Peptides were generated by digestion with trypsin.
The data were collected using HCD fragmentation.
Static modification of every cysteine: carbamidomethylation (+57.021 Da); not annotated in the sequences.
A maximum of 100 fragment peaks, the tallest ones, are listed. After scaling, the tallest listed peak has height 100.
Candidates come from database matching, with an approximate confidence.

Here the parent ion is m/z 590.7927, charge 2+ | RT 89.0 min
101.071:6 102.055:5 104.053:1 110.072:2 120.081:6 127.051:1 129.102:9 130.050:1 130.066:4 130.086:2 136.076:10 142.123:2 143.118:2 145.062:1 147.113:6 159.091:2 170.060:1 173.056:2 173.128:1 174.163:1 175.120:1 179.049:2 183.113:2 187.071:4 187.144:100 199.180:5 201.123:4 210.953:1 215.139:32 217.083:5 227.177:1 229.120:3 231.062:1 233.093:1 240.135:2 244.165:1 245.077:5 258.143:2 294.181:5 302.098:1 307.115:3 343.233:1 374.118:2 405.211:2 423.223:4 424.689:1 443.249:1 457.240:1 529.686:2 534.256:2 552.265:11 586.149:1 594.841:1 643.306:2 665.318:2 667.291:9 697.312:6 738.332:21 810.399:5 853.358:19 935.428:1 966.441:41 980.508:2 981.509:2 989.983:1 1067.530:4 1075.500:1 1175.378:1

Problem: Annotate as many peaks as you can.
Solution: 147.113 [y1 +K]; 294.181 [y2 +F]; 423.223 [y3 +E]; 552.265 [y4 +E]; 667.291 [y5 +N(+0.98)]; 738.332 [y6 +A]; 853.358 [y7 +D]; 966.441 [y8 +L]; 215.139 [b2 +TI]; 443.249 [b4 +LD]; 129.102 [y1-H2O]; 130.086 [y1-NH3]; 405.211 [y3-H2O]; 534.256 [y4-H2O]; 187.144 [a2]; 187.071 [DA internal]; 199.180 [IL-CO internal]; 201.123 [LD-CO internal]; 217.083 [N(+0.98)E-CO internal]; 227.177 [IL internal]; 229.120 [LD internal]; 245.077 [N(+0.98)E internal]; 302.098 [DAN(+0.98) internal]; 374.118 [N(+0.98)EE internal]; 102.055 [immonium E]; 120.081 [immonium F]

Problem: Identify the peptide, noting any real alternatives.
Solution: TILDAN(+0.98)EEFK (very high, 99%)

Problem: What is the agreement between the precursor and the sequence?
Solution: Expected m/z 590.7902; deviation +4.2 ppm.

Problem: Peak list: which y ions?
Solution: y1, y2, y3, y4, y5, y6, y7 and y8.